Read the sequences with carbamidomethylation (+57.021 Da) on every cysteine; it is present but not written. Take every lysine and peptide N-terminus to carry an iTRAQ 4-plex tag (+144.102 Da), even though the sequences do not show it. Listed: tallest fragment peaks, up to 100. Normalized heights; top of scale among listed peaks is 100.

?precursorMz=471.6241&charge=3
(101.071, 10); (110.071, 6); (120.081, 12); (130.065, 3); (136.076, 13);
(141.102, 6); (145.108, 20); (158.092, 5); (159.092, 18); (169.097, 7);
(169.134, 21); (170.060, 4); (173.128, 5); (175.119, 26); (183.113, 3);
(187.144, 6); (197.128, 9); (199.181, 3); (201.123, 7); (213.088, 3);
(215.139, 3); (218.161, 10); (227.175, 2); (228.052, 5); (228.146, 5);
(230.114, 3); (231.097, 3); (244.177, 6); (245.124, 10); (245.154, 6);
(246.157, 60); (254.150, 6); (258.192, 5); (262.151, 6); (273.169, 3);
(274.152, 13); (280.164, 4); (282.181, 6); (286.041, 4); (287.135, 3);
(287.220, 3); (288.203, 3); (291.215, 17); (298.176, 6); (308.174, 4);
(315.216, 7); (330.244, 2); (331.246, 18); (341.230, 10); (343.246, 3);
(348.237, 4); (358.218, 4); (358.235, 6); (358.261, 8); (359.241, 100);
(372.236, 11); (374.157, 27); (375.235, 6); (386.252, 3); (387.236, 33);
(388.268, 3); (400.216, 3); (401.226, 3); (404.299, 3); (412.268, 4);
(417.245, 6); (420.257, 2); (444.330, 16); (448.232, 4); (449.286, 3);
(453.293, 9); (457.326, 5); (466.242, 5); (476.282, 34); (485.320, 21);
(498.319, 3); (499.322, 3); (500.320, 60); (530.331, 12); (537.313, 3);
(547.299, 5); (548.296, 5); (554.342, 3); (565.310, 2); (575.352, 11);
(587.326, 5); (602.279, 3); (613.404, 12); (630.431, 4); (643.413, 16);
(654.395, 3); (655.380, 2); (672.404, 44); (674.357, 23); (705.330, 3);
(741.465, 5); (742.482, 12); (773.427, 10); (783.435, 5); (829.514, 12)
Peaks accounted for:
y1: 175.12
y2: 262.15
y3: 375.24
y4: 476.28
y5: 575.35
y6: 672.40
b1: 274.15
b2: 387.24
b3: 500.32
b4: 613.40
b5: 741.47
y1-17: 158.09
y2-17: 245.12
y6-18: 654.40
y6-17: 655.38
y7-17: 783.44
a1: 246.16
a2: 359.24
internal PV-28: 169.13
internal VT-28: 173.13
internal VT-18: 183.11
internal TI-28: 187.14
internal PV: 197.13
internal LL-28: 199.18
internal VT: 201.12
internal TI: 215.14
internal LL: 227.18
internal PVT-18: 280.16
internal PVT: 298.18
Q immonium: 101.07
whole tag: 145.11
Peptide call: ELLLQPVTISR - almost certain
Modifications: only the fixed ones
Error: -1.1 ppm
Bonds covered: 10 of 10
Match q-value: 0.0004
Measured neutral mass: 1411.850 Da
Residues the ladder does not order: none

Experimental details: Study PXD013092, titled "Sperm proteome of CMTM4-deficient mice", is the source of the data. Organism of origin: Mus musculus. Experimental condition: material: sperm; itraq mix: Cmtm4 knockout and wild type. Proteolytic enzyme: trypsin. The mass spectrometer used for acquisition was Q Exactive.